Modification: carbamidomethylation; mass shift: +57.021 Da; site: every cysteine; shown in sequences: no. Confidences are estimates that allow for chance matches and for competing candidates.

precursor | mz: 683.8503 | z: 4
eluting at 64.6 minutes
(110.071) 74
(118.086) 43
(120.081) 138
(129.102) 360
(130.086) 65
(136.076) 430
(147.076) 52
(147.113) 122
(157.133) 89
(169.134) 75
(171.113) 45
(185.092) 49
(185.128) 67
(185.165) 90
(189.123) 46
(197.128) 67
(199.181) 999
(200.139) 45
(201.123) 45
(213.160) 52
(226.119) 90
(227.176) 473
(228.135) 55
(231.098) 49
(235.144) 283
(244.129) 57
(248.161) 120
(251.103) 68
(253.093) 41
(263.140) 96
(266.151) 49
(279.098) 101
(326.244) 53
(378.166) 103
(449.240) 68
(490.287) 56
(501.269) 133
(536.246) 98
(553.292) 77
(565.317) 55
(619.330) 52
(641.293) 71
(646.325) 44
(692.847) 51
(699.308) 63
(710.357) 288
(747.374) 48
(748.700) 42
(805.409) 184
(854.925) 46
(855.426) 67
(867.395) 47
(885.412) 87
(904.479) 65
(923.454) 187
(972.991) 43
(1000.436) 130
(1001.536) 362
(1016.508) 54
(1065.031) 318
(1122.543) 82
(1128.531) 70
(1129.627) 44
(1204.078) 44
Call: LIVYDPSVHDYSVDKPVWEEITK (prob. 0.99)
Mods: none
Elemental formula: C127H190N28O39
Precursor mass error: -0.9 ppm
Matched intensity: 81%
Bonds covered: 16 of 22
Precursor neutral mass: 2731.372 Da
Residues the ladder does not order: D10-D14, E20-I21
Identified fragments: 147.11 is y1, 248.16 is y2, 490.29 is y4, 619.33 is y5, 805.41 is y6, 904.48 is y7, 1001.54 is y8, 501.27 is y8^2+, 1129.63 is y9, 565.32 is y9^2+, 854.93 is y14^2+, 923.45 is y15^2+, 972.99 is y16^2+, 1016.51 is y17^2+, 1065.03 is y18^2+, 710.36 is y18^3+, 1122.54 is y19^2+, 748.70 is y19^3+, 1204.08 is y20^2+, 227.18 is b2, 326.24 is b3, 129.10 is y1-18, 130.09 is y1-17, 199.18 is a2, 169.13 is int(PV-28), 185.09 is int(PS), 185.17 is int(IV-28), 197.13 is int(PV), 213.16 is int(IV), 235.14 is int(VY-28), 244.13 is int(DK), 251.10 is int(YS), 253.09 is int(HD), 263.14 is int(VY), 279.10 is int(YD), 378.17 is int(VYD), 536.25 is int(PSVHD), 641.29 is int(PVWEE), 699.31 is int(PSVHDY), 110.07 is immonium H, 136.08 is immonium Y, 855.43 is y14^2+ isotope

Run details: The protease used was trypsin. Fragment spectra were generated by HCD and measured on Orbitrap Exploris 480.